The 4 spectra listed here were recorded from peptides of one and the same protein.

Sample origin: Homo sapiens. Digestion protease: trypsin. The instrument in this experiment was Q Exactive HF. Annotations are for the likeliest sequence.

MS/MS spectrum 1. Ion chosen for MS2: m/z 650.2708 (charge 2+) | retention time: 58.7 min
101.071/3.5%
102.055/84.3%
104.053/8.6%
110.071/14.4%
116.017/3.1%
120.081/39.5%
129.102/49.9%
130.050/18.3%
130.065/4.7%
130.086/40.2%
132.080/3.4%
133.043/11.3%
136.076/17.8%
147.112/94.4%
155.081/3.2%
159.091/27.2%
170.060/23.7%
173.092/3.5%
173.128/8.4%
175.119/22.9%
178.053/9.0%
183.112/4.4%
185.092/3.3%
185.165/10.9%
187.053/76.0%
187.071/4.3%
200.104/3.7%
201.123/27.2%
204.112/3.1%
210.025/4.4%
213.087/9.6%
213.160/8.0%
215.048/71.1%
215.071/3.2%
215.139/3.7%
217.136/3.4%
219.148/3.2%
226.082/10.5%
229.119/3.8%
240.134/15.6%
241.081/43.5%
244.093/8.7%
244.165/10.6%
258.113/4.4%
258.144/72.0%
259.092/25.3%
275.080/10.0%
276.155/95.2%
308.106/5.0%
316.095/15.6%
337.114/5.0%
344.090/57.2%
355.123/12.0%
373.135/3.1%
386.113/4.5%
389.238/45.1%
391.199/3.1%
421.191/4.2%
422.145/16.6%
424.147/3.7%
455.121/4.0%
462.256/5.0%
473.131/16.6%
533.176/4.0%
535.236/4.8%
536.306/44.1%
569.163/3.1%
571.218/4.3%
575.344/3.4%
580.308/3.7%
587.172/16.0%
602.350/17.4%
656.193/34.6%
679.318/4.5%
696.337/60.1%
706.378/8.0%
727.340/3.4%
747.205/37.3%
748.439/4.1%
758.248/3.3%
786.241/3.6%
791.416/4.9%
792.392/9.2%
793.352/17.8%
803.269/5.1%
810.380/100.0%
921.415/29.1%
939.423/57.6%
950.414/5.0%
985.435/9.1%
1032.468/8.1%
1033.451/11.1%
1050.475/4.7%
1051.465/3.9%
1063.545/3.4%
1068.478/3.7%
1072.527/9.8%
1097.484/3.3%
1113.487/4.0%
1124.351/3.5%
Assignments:
* 147.11 = y1 +K
* 276.16 = y2 +Q[Deamidated]
* 389.24 = y3 +I
* 536.31 = y4 +F
* 696.34 = y5 +C[Carbamidomethyl]
* 810.38 = y6 +N
* 939.42 = y7 +E
* 129.10 = y1-H2O
* 130.09 = y1-NH3
* 258.14 = y2-H2O
* 793.35 = y6-NH3
* 921.42 = y7-H2O
* 587.17 = b5-NH3
* 747.21 = b6-NH3
* 133.04 = a1
* 355.12 = int. EEN-H2O
* 373.14 = int. EEN
* 421.19 = int. C[Carbamidomethyl]FI
* 535.24 = int. NC[Carbamidomethyl]FI
* 102.06 = Imm-E
* 120.08 = Imm-F
Potential peptides: {"C[Carbamidomethyl]AEENC[Carbamidomethyl]FIQ[Deamidated]K": 0.99}

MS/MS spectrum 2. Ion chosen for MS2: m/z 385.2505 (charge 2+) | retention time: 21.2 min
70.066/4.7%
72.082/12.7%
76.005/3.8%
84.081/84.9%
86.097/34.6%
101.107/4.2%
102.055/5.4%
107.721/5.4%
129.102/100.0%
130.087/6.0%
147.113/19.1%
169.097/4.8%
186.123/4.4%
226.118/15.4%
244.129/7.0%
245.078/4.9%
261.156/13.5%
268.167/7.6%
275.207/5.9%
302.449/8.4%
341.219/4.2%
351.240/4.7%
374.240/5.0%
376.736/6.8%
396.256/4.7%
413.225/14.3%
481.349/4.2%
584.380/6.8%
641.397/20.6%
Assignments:
* 147.11 = y1 +K
* 261.16 = y2 +N
* 374.24 = y3 +L
* 584.38 = y5 +PL
* 641.40 = y6 +G
* 186.12 = b2 +KG
* 396.26 = b4 +PL
* 129.10 = y1-H2O
* 130.09 = y1-NH3
* 244.13 = y2-NH3
* 169.10 = b2-NH3
* 101.11 = a1
* 376.74 = prec-NH3++
* 268.17 = int. GPL
* 341.22 = int. LLN
* 70.07 = Imm-P
* 84.08 = Imm-K-NH3
* 86.10 = Imm-L/I
Potential peptides: {"KGPLLNK": 0.99}

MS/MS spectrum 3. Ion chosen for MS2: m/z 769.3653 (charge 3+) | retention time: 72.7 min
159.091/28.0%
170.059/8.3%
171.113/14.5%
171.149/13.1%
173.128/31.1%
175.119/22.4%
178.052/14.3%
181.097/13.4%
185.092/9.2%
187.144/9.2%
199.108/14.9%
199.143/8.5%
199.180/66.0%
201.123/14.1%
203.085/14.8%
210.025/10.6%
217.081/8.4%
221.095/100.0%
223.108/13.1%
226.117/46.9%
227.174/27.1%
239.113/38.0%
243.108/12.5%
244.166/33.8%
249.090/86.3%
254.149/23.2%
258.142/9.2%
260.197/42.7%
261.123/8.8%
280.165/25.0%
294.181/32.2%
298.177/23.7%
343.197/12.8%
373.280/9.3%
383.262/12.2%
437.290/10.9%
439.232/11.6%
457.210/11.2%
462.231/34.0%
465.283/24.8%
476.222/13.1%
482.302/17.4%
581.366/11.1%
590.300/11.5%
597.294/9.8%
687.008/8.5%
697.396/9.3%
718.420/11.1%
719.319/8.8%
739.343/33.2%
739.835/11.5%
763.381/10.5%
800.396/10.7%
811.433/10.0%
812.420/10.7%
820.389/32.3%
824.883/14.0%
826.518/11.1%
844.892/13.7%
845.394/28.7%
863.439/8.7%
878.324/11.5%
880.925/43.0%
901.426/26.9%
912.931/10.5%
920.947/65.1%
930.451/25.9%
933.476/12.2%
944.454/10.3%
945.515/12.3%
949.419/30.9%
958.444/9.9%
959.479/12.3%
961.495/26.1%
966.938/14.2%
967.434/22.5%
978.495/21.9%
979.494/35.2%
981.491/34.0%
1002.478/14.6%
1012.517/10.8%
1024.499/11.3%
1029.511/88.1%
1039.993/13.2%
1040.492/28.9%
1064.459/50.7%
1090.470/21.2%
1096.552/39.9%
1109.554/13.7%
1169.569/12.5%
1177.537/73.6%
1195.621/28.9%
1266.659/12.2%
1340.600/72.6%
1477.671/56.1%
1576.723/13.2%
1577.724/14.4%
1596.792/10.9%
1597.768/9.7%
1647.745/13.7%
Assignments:
* 462.23 = y3 +WEK
* 590.30 = y4 +Q
* 820.39 = y6 +TE
* 949.42 = y7 +E
* 1064.46 = y8 +D
* 1177.54 = y9 +L
* 1340.60 = y10 +Y
* 1477.67 = y11 +H
* 739.34 = y11++
* 1576.72 = y12 +V
* 1647.75 = y13 +A
* 880.93 = y14++ +I
* 930.45 = y15++ +V
* 1029.51 = y17++ +PT
* 249.09 = b2 +M[Oxidation]T
* 258.14 = y2-H2O
* 223.11 = y3-NH3++
* 185.09 = b2-CH4SO
* 811.43 = b8-H2O
* 221.10 = a2
* 763.38 = prec-H2O+++
* 280.17 = int. PTV-H2O
* 298.18 = int. PTV
* 383.26 = int. VIAV
* 581.37 = int. PTVIAV
* 159.09 = Imm-W
* 1577.72 = y12 isotope
Potential peptides: {"M[Oxidation]TPTVIAVHYLDETEQWEK": 0.90}

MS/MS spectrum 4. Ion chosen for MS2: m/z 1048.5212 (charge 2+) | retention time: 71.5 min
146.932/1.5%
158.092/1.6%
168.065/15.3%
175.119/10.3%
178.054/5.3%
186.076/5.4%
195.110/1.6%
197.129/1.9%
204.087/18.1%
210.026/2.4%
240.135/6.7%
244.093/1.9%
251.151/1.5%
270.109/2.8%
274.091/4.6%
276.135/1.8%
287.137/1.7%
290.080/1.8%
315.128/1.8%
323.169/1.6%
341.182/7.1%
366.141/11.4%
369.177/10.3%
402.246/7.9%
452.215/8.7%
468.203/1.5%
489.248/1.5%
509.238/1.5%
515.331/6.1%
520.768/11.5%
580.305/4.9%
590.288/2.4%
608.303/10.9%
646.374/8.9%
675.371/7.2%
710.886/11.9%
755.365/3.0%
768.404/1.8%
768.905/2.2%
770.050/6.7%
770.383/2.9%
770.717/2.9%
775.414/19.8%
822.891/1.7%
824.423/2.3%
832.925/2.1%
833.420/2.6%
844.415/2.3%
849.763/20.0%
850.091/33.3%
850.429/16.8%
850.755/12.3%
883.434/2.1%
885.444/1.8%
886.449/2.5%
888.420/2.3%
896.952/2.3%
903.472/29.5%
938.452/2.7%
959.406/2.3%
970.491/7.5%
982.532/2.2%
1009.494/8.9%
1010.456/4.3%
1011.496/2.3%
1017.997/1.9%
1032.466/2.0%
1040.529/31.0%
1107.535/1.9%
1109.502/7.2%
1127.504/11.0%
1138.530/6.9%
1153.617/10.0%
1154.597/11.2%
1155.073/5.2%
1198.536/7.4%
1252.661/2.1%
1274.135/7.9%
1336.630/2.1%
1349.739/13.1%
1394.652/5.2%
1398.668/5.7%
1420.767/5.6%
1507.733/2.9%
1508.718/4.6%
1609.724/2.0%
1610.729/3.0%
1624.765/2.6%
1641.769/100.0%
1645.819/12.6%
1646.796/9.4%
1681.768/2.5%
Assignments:
* 175.12 = y1 +R
* 402.25 = y4 +GGL
* 515.33 = y5 +I
* 646.37 = y6 +M
* 775.41 = y7 +E
* 903.47 = y8 +Q
* 1040.53 = y9 +H
* 520.77 = y9++
* 1153.62 = y10 +I
* 1349.74 = y12 +PV
* 675.37 = y12++
* 1420.77 = y13 +A
* 710.89 = y13++
* 768.40 = y14++ +D
* 832.93 = y15++ +E
* 896.95 = y16++ +Q
* 970.49 = y17++ +F
* 158.09 = y1-NH3
* 886.45 = y8-NH3
* 768.91 = y14++ isotope
* 833.42 = y15++ isotope
Potential peptides: {"GVFQEDAPVIHQEMIGGLR": 0.90}

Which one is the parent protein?
Complement C3 (C3, P01024).